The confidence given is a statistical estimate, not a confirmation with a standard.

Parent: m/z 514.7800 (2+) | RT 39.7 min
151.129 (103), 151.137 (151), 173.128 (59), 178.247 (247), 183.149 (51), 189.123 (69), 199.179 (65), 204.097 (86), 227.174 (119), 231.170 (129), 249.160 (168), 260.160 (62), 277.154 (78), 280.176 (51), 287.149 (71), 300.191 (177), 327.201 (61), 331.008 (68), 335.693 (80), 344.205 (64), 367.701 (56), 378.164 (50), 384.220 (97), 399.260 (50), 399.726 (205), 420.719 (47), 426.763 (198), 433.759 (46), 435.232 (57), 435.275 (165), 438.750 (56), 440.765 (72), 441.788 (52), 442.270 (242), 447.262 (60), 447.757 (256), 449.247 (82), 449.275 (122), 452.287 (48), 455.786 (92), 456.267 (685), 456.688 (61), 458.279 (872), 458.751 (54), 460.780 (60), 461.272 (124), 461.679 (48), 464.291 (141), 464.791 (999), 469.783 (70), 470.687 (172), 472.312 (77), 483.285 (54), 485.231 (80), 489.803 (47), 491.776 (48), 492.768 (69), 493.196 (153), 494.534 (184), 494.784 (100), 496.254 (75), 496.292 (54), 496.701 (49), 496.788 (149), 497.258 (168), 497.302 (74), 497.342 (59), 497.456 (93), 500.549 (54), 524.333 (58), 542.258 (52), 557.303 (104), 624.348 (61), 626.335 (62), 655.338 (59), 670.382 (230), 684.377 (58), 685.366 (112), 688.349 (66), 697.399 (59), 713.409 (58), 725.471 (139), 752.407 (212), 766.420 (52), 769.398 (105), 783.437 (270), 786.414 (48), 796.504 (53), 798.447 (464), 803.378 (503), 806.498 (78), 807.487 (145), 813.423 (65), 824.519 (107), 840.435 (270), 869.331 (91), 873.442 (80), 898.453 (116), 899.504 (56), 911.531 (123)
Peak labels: y(2) = 189.123; y(3) = 260.160; y(5) = 496.292; y(6) = 624.348; y(7) = 752.407; b(2) = 277.154; b(6) = 769.398; b(7) = 840.435; b(7)^2+ = 420.719; a(2) = 249.160
First choice: YLQQHVAGL
Confidence: high
Molecular formula: C47H73N13O13
Theoretical neutral mass: 1027.5451 Da
Mass error: +0.4 ppm
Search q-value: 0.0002
Organism: Homo sapiens
Neutral mass: 1027.545 Da

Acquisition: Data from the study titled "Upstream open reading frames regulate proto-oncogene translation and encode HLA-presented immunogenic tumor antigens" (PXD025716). Species of origin: Homo sapiens. Recorded for this sample: material: CD34-enriched hematopoietic progenitor cells from mobilized blood; clinical group: benign (no hematological malignancy); extract: HLA class I peptides (W6/32 immunoaffinity); method: nano-LC-MS/MS, Orbitrap Fusion Lumos, CID, positive. Note that the peptides were measured with no protease digestion. Tandem mass spectra were obtained by CID.